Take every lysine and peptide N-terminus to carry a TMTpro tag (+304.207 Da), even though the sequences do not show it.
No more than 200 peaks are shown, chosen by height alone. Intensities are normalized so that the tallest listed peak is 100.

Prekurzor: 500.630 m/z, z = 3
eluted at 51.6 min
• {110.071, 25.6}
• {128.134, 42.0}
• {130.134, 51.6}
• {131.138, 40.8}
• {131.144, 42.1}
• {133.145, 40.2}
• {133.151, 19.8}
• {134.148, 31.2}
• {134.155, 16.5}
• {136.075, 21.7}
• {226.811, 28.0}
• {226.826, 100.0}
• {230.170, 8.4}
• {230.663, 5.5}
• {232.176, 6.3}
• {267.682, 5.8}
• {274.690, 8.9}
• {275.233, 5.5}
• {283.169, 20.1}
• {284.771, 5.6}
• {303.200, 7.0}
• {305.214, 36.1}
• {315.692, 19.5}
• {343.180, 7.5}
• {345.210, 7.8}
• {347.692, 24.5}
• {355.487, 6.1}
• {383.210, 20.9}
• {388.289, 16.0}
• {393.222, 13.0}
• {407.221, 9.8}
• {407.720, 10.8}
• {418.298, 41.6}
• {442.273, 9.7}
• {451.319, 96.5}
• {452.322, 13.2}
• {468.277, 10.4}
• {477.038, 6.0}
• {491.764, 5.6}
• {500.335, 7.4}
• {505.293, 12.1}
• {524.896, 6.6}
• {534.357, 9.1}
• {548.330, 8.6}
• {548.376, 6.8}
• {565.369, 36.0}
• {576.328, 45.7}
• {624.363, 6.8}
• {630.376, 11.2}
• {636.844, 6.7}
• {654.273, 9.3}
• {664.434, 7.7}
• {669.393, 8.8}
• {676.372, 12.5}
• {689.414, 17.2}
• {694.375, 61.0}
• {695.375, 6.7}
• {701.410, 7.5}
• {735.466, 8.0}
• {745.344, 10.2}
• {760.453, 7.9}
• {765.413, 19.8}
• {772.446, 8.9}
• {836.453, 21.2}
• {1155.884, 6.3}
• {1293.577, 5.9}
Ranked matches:
  LM(ox)EAAVNK | very strong, 99%
PTMs: oxidation on M2; Theoretical neutral mass: 1498.8674 Da; Cleavages seen: 6 of 7
Fragment annotation:
* 128.134 = reporter ion
* 130.134 = reporter ion
* 131.138 = reporter ion
* 131.144 = reporter ion
* 133.145 = reporter ion
* 133.151 = reporter ion
* 134.148 = reporter ion
* 134.155 = reporter ion
* 305.214 = cleaved tag
* 418.298 = b1
* 451.319 = y1
* 452.322 = y1 M+1
* 468.277 = y6^2+
* 630.376 = b3-64
* 664.434 = y3
* 694.375 = b3
* 695.375 = b3 M+1
* 701.410 = b4-64
* 735.466 = y4
* 765.413 = b4
* 836.453 = b5

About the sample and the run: The peptides result from digestion with trypsin. For these measurements the instrument was Orbitrap Fusion Lumos.